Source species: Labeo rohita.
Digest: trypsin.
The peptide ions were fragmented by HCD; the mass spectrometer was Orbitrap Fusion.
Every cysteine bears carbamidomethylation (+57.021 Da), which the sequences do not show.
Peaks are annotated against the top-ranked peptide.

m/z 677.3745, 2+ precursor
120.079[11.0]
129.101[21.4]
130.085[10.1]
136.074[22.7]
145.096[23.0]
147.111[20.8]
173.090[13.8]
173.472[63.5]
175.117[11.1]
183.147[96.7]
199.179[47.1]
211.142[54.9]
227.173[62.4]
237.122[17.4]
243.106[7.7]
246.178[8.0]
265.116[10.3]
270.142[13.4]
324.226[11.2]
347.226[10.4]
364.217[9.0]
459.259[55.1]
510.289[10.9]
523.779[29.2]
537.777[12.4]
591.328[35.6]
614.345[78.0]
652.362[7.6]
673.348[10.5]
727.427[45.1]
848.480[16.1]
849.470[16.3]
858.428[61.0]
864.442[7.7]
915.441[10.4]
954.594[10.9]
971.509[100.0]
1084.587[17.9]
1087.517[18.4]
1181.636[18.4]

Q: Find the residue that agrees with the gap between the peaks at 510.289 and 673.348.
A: It works out to 163.059, which fits tyrosine (Y) (residue mass 163.063).

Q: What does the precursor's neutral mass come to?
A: 1352.734 Da = 2 × (m/z − 1.00728).

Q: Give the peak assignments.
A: 147.111 (y1) | 246.178 (y2) | 347.226 (y3) | 510.289 (y4) | 673.348 (y5) | 858.428 (y7) | 971.509 (y8) | 1084.587 (y9) | 1181.636 (y10) | 591.328 (y10(2+)) | 173.090 (b2) | 270.142 (b3) | 129.101 (y1-18) | 130.085 (y1-17) | 145.096 (a2) | 324.226 (internal-PIL) | 136.074 (imm(Y))

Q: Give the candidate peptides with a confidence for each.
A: TAPILGQYYTVK
ID confidence: 0.99

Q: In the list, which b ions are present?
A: b2 and b3.

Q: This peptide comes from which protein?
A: Mitochondrial amidoxime-reducing component 1 (H4Q32_011302, A0ABQ8LVW5), residues 289 to 300; the same sequence is also encoded elsewhere (other genes: 1).